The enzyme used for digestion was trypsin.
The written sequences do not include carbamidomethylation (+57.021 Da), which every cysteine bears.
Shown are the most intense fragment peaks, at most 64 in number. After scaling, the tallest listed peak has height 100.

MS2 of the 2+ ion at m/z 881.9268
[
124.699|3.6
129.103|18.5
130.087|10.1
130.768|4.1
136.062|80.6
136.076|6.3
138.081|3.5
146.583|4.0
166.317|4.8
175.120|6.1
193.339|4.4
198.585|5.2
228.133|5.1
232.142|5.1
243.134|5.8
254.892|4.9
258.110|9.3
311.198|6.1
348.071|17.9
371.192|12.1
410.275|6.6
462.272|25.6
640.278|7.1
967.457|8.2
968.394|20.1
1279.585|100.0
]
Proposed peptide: LEAGLPTICSETCVGR 0.90
Elemental formula: C72H123N21O26S2
Calculated monoisotopic mass: 1761.8390 Da
Precursor mass error: +0.1 ppm
Intensity explained: 41%
Bond coverage: 6 of 15
Observed mass: 1761.839 Da
Assignments: 175.12 is y1, 232.14 is y2, 243.13 is b2, 258.11 is int EAG, 371.19 is b4, 968.39 is y8, 1279.59 is y11